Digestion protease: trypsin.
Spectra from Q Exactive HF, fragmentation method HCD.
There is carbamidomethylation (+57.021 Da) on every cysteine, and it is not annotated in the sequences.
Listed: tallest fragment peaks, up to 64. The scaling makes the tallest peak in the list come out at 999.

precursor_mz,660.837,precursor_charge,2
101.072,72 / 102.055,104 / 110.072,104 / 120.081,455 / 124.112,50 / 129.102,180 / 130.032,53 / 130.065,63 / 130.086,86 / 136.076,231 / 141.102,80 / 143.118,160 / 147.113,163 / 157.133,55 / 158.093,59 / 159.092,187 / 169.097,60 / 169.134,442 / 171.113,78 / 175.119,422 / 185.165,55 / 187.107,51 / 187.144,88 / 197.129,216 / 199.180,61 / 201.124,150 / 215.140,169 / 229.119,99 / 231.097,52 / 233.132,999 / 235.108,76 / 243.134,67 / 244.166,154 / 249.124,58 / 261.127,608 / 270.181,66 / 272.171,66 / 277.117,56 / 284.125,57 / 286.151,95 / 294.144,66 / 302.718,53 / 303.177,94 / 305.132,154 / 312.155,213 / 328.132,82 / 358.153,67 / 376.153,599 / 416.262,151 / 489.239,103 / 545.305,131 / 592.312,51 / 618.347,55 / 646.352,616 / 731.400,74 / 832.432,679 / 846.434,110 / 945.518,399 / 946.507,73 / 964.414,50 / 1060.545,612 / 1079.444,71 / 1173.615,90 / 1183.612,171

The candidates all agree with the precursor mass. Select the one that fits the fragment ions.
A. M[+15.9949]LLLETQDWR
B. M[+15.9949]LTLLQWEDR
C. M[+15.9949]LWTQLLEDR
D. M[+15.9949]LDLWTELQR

D, M[+15.9949]LDLWTELQR.

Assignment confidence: 99%
Ions assigned: Imm-Q (101.072); Imm-E (102.055); y1-NH3 (158.093); Imm-W (159.092); y1 (175.119); b2-CH4SO (197.129); LD-CO internal (201.124); EL-CO internal (215.140); LD internal (229.119); TE internal (231.097); a2 (233.132); EL internal (243.134); b2 (261.127); y2-NH3 (286.151); y2 (303.177); b3-CH4SO (312.155); b3 (376.153); y3 (416.262); b4 (489.239); y4 (545.305); y5 (646.352); y6 (832.432); y7 (945.518); y8 (1060.545)